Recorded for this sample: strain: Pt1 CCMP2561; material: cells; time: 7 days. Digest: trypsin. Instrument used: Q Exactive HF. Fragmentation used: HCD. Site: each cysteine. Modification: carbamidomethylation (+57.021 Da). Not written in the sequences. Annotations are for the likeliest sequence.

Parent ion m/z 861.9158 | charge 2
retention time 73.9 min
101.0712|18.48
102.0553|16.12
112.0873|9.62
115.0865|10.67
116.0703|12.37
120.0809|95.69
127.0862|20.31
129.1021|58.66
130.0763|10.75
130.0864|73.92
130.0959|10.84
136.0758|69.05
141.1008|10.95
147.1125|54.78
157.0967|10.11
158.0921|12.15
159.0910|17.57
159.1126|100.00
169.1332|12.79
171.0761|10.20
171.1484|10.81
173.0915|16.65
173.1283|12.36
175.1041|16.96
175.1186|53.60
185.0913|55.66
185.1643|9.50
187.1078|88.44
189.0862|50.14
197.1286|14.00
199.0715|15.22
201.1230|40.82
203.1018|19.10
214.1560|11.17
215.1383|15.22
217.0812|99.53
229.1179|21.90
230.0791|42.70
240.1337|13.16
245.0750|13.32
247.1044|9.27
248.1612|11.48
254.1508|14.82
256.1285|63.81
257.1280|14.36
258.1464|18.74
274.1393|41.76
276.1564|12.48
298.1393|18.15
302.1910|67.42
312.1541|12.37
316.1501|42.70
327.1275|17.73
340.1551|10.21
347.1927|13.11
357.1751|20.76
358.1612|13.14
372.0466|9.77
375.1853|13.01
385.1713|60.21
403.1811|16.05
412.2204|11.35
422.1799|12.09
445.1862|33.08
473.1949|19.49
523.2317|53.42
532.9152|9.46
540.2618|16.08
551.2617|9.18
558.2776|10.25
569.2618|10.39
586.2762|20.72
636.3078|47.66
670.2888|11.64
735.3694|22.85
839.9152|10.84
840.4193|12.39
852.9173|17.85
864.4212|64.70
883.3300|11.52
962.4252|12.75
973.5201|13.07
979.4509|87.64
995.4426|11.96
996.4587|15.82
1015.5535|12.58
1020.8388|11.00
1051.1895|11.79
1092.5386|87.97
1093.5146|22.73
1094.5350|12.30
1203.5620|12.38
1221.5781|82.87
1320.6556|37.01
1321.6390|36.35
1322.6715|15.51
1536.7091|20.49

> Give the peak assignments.
- a2, 159.1126
- b2, 187.1078
- y9, 1092.5386
- y8, 979.4509
- y10, 1221.5781
- y7, 864.4212
- b3-18, 256.1285
- b4-18, 385.1713
- y1, 175.1186
- y4, 523.2317
- y5, 636.3078
- internal VSE, 316.1501
- b3, 274.1393
- y11, 1320.6556
- y13, 1536.7091
- internal VSE-18, 298.1393
- precursor-18^2, 852.9173
- Imm-E, 102.0553
- b4, 403.1811
- internal EVE, 358.1612
- a4, 375.1853
- y8-17, 962.4252
- y10-18, 1203.5620
- y1-17, 158.0921
- y3, 422.1799
- Imm-R-17, 112.0873

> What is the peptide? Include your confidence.
SVSEVEIDEVLTSCR (prob. 99%)

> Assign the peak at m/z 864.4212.
The annotation at m/z 864.4212 is y7, which stands for the last 7 residues (EVLTSCR), charge 1+.